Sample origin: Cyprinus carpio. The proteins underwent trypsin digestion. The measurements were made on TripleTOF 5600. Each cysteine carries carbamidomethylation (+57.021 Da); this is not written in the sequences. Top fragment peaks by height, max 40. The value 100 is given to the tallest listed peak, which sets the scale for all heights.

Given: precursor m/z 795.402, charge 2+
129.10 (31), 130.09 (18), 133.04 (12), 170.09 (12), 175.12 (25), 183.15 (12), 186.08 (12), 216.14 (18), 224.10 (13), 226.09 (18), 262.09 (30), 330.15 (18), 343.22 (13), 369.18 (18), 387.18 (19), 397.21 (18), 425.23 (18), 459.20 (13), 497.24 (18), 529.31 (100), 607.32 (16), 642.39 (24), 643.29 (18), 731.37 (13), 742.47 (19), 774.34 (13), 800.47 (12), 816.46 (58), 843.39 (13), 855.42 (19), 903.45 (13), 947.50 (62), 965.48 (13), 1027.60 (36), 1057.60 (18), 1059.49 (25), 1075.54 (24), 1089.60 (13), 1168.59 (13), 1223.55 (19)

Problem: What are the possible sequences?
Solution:
  [+42.0106]-TAATQQMSSLPSGLR [firm]

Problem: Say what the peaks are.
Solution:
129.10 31 unassigned
130.09 18 unassigned
133.04 12 unassigned
170.09 12 unassigned
175.12 25 y1
183.15 12 unassigned
186.08 12 unassigned
216.14 18 unassigned
224.10 13 unassigned
226.09 18 unassigned
262.09 30 unassigned
330.15 18 unassigned
343.22 13 unassigned
369.18 18 unassigned
387.18 19 b4
397.21 18 unassigned
425.23 18 unassigned
459.20 13 unassigned
497.24 18 b5-H2O
529.31 100 y5
607.32 16 unassigned
642.39 24 y6
643.29 18 unassigned
731.37 13 unassigned
742.47 19 unassigned
774.34 13 b7
800.47 12 unassigned
816.46 58 y8
843.39 13 unassigned
855.42 19 unassigned
903.45 13 unassigned
947.50 62 y9
965.48 13 unassigned
1027.60 36 unassigned
1057.60 18 unassigned
1059.49 25 unassigned
1075.54 24 y10
1089.60 13 unassigned
1168.59 13 unassigned
1223.55 19 unassigned

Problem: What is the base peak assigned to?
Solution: The peak at m/z 529.31 is assigned to y5, which represents the last 5 residues (PSGLR), charge 1+.

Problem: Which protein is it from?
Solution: Mal, T cell differentiation protein b (A0A8C2DW64), residues 2 to 16 (shared; other genes: 1).

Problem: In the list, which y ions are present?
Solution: y1, y5, y6, y8, y9 and y10.

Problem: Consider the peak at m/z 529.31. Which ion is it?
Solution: m/z: 529.31 | Ion: y5 | Description: the last 5 residues (PSGLR), charge 1+